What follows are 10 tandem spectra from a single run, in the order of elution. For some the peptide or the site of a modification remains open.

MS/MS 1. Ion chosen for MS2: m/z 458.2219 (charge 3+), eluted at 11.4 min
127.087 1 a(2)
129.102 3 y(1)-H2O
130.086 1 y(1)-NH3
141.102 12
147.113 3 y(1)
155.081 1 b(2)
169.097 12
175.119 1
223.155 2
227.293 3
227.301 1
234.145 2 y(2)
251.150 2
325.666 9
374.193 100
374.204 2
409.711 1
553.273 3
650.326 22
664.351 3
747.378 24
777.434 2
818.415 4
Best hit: GPQM(ox)SASVHLDSK
Probability: 45%
Could also be: none
Neutral mass: 1371.644 Da

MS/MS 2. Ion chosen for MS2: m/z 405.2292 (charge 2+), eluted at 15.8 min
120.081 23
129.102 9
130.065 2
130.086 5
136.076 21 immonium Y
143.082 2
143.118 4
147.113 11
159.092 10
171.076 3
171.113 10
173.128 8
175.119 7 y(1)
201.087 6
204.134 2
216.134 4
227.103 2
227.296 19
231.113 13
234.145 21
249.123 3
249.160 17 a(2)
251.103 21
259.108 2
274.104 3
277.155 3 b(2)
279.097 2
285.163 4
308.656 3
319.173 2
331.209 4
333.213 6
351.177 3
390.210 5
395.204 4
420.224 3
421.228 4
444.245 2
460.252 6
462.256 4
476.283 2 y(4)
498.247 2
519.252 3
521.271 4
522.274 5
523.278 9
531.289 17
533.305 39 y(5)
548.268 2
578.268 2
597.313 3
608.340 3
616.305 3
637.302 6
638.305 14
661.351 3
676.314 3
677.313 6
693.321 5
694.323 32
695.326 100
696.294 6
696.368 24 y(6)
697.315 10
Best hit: IYGTISR
Probability: 55%
Could also be: LYGSNKK 35%
The evidence is split between these peptides.
Neutral mass: 808.444 Da

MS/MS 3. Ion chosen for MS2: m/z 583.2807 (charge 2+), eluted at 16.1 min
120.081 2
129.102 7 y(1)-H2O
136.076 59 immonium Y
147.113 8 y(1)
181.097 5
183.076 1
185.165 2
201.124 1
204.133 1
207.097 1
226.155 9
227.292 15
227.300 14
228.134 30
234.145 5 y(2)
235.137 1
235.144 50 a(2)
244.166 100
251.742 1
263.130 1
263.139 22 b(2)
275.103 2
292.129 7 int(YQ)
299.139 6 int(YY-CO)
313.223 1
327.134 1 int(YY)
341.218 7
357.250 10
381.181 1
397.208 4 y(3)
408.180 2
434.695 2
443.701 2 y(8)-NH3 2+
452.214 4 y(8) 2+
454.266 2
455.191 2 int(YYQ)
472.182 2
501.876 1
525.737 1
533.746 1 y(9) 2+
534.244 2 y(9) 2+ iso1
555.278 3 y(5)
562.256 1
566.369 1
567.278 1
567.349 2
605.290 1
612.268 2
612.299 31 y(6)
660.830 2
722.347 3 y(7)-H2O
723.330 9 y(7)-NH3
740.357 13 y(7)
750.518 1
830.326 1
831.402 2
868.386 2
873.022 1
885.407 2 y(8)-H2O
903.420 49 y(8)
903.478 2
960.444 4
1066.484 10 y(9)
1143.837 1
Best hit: VYYQGGTYSK
Probability: 99%
Could also be: none
Theoretical neutral mass: 1164.5451 Da | From protein: Fibrinogen gamma chain (FGG, P02679) | Protein positions: 373-382 | Taxon: Homo sapiens | Neutral mass: 1164.547 Da

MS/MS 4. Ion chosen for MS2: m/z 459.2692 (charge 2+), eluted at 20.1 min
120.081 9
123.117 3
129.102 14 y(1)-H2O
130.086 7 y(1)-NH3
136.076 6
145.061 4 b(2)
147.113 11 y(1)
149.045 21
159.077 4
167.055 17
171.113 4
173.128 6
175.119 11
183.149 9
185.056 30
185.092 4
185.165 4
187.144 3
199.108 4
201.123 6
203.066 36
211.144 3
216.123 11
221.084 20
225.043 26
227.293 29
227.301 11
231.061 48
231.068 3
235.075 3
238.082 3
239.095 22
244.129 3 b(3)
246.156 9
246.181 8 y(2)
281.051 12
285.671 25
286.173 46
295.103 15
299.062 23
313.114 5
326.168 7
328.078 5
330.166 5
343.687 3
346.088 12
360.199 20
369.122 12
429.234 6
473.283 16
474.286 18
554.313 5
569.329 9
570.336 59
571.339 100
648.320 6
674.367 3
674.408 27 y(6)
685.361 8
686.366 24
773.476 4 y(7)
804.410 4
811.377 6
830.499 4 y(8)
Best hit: SGVTEVVVK
Probability: 75%
Could also be: none
Neutral mass: 916.524 Da

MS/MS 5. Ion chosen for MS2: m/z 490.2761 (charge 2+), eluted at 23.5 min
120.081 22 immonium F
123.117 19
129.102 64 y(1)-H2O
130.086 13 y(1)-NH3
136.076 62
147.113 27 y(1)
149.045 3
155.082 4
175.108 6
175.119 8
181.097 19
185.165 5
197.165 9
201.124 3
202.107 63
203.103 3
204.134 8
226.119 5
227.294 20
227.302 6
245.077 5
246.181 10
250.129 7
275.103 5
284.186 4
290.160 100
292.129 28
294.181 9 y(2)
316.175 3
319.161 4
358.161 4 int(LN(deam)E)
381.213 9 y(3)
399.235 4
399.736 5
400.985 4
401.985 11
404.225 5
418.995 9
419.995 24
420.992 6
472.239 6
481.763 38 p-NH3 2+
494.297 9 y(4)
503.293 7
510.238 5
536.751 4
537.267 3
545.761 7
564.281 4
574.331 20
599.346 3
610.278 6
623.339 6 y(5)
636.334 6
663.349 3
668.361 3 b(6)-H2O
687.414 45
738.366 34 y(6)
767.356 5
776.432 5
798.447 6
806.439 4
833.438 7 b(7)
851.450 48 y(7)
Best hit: KLN(deam)ELSFK
Probability: 99%
Could also be: none
Theoretical neutral mass: 978.5386 Da | From protein: Apolipoprotein B-100 (APOB, P04114) | Protein positions: 2403-2410 | Taxon: Homo sapiens | Neutral mass: 978.538 Da

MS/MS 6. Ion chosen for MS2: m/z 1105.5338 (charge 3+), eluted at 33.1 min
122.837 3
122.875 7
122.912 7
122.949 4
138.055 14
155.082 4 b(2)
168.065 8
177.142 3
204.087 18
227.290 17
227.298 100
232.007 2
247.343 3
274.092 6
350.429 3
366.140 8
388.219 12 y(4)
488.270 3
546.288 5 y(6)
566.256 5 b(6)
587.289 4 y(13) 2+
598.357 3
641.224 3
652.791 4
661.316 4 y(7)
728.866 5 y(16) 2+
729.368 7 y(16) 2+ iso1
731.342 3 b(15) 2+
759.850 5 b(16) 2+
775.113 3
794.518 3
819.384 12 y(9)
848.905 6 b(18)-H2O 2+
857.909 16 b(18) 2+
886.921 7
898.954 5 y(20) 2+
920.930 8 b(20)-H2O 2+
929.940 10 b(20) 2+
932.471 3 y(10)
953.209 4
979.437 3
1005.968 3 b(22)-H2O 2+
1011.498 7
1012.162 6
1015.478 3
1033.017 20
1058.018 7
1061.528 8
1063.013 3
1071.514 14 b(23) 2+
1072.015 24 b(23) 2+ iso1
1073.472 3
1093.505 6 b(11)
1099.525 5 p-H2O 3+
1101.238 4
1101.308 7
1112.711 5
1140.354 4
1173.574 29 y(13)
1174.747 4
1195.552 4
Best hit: GPEGPQGQRGETGPP(ox)GPVGSP(ox)GLP(ox)GAIGTDGTP(ox)GAK
Probability: 35%
Could also be: none
Neutral mass: 3313.580 Da

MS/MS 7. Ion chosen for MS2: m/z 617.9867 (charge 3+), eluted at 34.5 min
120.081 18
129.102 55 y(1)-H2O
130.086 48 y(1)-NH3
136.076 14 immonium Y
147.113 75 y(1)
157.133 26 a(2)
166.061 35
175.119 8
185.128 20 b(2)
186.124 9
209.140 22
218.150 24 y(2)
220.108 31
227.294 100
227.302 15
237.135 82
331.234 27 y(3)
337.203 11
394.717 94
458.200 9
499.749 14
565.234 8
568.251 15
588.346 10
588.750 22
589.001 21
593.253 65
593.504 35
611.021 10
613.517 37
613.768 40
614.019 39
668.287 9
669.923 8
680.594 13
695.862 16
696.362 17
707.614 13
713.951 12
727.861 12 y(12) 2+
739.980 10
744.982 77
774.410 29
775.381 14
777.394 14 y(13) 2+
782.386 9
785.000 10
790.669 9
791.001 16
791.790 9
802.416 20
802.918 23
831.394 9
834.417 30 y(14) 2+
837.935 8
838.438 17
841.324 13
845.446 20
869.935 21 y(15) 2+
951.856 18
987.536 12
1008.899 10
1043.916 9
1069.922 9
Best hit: LANVM(diox)MGPYRQDLLAK
Probability: 20%
Could also be: LANVMM(diox)GPYRQDLLAK 20%
Localization is not certain.
Neutral mass: 1850.938 Da

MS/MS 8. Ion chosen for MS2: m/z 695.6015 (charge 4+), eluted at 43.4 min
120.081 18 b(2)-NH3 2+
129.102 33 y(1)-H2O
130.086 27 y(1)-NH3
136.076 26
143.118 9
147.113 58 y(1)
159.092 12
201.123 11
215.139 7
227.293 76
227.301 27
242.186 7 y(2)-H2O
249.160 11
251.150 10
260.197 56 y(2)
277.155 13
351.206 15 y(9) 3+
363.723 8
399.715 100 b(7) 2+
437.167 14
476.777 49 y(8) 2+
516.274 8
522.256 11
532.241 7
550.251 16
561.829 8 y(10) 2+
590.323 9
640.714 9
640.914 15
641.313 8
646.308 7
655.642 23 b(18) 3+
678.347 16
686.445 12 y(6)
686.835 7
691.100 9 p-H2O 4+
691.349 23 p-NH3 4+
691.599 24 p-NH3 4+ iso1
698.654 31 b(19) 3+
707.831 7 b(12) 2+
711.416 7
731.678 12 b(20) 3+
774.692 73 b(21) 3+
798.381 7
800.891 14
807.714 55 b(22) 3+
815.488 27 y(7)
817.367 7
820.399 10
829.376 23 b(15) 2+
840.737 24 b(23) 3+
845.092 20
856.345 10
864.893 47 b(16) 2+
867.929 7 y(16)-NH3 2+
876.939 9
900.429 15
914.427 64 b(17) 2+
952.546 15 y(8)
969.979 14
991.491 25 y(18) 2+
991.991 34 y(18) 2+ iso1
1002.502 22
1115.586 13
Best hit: VRVGDRN(deam)TEQEEGGEAVHEVEVVIK
Probability: 85%
Could also be: VRVGDRNTEQ(deam)EEGGEAVHEVEVVIK 10%
Localization is not certain.
Theoretical neutral mass: 2778.3784 Da | From protein: Coagulation factor X (F10, P00742) | Protein positions: 286-310 | Taxon: Homo sapiens | Neutral mass: 2778.377 Da

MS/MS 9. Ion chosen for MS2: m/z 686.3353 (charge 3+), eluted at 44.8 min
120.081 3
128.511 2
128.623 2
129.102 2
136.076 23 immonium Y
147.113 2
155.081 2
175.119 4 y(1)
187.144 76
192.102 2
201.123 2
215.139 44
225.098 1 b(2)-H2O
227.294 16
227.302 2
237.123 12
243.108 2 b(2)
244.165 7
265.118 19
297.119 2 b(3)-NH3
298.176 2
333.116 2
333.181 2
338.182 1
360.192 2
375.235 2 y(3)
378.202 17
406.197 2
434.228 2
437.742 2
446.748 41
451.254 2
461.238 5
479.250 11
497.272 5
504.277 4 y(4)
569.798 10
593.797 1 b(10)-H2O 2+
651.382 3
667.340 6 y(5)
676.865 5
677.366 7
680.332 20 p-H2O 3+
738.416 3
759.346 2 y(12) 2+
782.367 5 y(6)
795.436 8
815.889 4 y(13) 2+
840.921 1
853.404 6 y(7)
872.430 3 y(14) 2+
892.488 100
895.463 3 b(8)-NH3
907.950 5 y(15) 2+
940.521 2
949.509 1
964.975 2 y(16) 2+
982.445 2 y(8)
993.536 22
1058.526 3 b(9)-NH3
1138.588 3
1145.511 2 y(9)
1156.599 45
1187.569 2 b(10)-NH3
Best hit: QNALLRSEYQ(deam)ADYESLR
Probability: 99%
Could also be: none
Theoretical neutral mass: 2055.9861 Da | From protein: Apolipoprotein B-100 (APOB, P04114) | Protein positions: 1594-1610 | Taxon: Homo sapiens | Neutral mass: 2055.984 Da

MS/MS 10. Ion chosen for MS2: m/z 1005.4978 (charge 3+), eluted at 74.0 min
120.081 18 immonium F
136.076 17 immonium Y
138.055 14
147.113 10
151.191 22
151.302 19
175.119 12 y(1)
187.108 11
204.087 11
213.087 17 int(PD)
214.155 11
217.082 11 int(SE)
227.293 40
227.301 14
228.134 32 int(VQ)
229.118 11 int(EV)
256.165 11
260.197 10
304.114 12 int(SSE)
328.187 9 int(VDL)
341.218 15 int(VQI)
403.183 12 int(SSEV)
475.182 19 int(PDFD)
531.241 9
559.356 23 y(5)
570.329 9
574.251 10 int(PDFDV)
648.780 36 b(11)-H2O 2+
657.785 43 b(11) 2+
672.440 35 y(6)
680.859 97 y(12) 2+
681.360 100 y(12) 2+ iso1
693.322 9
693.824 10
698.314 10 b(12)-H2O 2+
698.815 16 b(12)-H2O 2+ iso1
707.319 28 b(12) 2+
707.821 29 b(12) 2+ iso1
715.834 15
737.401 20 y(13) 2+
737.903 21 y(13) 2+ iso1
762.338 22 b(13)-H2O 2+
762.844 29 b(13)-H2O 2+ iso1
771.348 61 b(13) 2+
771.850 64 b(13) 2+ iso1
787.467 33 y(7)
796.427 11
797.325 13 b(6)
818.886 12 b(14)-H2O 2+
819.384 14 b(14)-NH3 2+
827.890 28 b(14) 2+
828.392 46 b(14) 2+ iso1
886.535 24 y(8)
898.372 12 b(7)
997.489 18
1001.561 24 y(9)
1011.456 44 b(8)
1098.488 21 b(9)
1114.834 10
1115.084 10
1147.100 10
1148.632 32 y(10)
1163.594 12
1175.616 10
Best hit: YN(deam)RQSM(ox)TLSSEVQIPDFDVDLGTILR
Probability: 70%
Could also be: YNRQ(deam)SM(ox)TLSSEVQIPDFDVDLGTILR 25%
Localization is not certain.
From protein: Apolipoprotein B-100 (APOB, P04114) | Protein positions: 1053-1078 | Taxon: Homo sapiens | Neutral mass: 3013.472 Da

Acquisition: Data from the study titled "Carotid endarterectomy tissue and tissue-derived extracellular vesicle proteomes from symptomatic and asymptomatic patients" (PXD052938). The biological source of the sample is Homo sapiens. Protein cleavage by trypsin. The instrument was Orbitrap Exploris 480, and the fragmentation method was HCD.